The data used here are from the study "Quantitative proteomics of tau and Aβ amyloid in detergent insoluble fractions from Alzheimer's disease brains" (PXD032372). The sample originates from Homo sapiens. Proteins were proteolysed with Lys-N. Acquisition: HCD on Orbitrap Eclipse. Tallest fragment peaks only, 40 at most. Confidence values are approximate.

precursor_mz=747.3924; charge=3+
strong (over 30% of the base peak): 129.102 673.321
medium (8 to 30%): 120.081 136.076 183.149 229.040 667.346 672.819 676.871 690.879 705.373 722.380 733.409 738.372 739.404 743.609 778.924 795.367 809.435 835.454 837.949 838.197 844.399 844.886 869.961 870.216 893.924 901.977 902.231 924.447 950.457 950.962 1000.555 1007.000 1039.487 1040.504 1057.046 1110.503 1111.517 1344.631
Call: KVLLVVDEPHADWAKC(+57.02)FRG (very strong)
PTMs: carbamidomethylation on C16
Elemental formula: C102H158N28O27S
Error: -0.8 ppm
Explained intensity: 36%
Cleavages seen: 10 of 18
Protein: Synapsin-2 (SYN2, Q92777)
Taxon: Homo sapiens
Measured neutral mass: 2239.155 Da
Annotated peaks:
y5 667.346
y6 +A 738.372
y7 +W 924.447
y8 +D 1039.487
y9 +A 1110.503
y11 +PH 1344.631
y11^2 672.819
y14^2 +VDE 844.399
y15^2 +V 893.924
y16^2 +L 950.457
y17^2 +L 1007.000
b14-NH3^2 778.924
F immonium 120.081
y11^2 13C 673.321
y16^2 13C 950.962